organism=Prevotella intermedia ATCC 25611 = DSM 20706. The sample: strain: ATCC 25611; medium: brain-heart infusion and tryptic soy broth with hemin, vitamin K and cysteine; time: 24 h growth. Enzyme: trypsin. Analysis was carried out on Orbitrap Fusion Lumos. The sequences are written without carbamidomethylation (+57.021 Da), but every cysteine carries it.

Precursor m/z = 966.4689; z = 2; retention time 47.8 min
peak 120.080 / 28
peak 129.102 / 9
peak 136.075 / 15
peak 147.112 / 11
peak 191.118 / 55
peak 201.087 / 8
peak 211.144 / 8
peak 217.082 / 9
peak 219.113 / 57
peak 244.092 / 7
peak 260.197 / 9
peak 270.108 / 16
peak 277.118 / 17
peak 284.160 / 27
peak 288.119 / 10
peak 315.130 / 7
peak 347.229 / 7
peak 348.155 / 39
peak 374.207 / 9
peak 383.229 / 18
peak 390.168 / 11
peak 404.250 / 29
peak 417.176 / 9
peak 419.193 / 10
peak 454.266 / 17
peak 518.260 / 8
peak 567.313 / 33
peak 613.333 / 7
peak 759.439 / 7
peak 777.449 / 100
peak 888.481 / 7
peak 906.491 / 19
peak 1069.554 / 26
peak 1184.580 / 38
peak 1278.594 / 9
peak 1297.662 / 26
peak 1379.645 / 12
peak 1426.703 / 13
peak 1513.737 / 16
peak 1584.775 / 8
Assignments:
147.112: y1 +K
260.197: y2 +L
347.229: y3 +S
404.250: y4 +G
567.313: y5 +Y
777.449: y7 +PL
906.491: y8 +E
1069.554: y9 +Y
1184.580: y10 +D
1297.662: y11 +L
1426.703: y12 +E
1513.737: y13 +S
1584.775: y14 +A
219.113: b2 +AF
348.155: b3 +E
419.193: b4 +A
129.102: y1-H2O
759.439: y7-H2O
888.481: y8-H2O
191.118: a2
201.087: internal EA
211.144: internal PL
217.082: internal SE
270.108: internal EAS-H2O
277.118: internal FE
288.119: internal EAS
374.207: internal PLY
390.168: internal YEP
518.260: internal PLYGS
120.080: F immonium
136.075: Y immonium
Interpretation: AFEASELDYEPLYGSLK - confident, 99%
PTMs: none
Monoisotopic mass: 1930.9200 Da
Precursor error: +1.7 ppm
Matched intensity: 85%
Cleavages seen: 14 of 16
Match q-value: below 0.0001